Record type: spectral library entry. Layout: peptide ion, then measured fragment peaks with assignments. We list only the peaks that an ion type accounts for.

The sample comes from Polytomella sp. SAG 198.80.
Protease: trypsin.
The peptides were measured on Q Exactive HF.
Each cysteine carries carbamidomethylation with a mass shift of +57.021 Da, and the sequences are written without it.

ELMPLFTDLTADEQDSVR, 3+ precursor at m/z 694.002
104.053 16 imm M
120.081 94 imm F
175.119 41 y1
183.149 54 int PL-CO
211.144 71 int PL
215.139 116 a2
225.123 15 b2-H2O
233.164 29 int LF-CO
243.133 113 b2
249.123 18 int FT
261.158 33 int LF
288.120 17 int TAD
342.183 22 int LMP
356.163 31 b3-H2O
358.211 49 int PLF
361.218 164 y3
453.215 40 b4-H2O
476.243 157 y4
566.293 28 b5-H2O
574.285 376 int PLFTD
604.301 218 y5
715.335 128 y6-H2O
733.344 550 y6
830.352 125 y7-H2O
848.369 999 y7
919.406 732 y8
1020.458 991 y9
1133.536 242 y10
1248.564 338 y11
Probability correct: 99%

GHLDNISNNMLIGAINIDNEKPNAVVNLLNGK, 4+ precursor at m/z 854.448
228.134 35 int NI
318.177 57 y3
356.192 44 int GAIN
431.261 54 y4
483.224 105 b9^2+
540.231 45 b10-NH3^2+
548.744 165 b10^2+
650.323 149 b6
658.390 158 y6
737.355 52 b7
757.456 95 y7
812.930 132 y15^2+
833.391 52 b8-H2O
851.393 109 b8
869.472 93 y16^2+
926.493 285 y17^2+
948.420 55 b9-NH3
965.442 572 b9
983.027 70 y18^2+
1047.068 543 y20^2+
1079.455 218 b10-NH3
1096.481 662 b10
1103.603 288 y21^2+
1121.618 122 y11-NH3
1138.654 999 y11
1209.568 434 b11
1266.741 107 y12
Probability correct: 99%